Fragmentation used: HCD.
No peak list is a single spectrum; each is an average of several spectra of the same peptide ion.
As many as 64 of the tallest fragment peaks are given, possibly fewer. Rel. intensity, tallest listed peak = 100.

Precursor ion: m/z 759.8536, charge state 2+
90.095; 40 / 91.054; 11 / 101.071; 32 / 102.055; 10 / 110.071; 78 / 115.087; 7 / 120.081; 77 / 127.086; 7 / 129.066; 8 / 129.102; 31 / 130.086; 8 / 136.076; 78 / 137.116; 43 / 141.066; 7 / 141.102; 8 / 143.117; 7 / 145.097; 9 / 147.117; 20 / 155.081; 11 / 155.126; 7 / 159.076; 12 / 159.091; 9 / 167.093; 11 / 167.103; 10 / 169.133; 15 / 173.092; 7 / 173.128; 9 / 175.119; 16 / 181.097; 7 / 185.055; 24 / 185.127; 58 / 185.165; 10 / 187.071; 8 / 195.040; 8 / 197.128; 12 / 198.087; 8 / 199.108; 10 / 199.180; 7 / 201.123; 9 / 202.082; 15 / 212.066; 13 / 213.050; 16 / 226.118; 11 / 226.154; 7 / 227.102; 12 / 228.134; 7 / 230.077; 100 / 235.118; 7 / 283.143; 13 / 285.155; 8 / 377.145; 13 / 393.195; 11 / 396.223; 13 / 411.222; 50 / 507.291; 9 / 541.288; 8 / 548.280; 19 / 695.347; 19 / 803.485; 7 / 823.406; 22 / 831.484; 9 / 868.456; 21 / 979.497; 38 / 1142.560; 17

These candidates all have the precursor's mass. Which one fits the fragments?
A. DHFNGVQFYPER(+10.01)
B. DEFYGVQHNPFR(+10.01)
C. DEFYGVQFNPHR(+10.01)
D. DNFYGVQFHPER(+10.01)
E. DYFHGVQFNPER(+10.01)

D
Per candidate, the matched b and y ions number 2 for A, 1 for B, 1 for C, 9 for D and 2 for E.

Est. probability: 99%
Peaks accounted for: 185.13 -> y1+ | 411.22 -> y3+ | 548.28 -> y4+ | 695.35 -> y5+ | 823.41 -> y6+ | 979.50 -> y8+ | 1142.56 -> y9+ | 230.08 -> b2+ | 377.15 -> b3+ | 212.07 -> b2-H2O+ | 213.05 -> b2-NH3+ | 202.08 -> a2+ | 199.11 -> internal-PE-CO | 227.10 -> internal-PE | 228.13 -> internal-VQ | 235.12 -> internal-HP | 285.16 -> internal-GVQ | 101.07 -> immonium Q | 102.06 -> immonium E | 110.07 -> immonium H | 120.08 -> immonium F | 136.08 -> immonium Y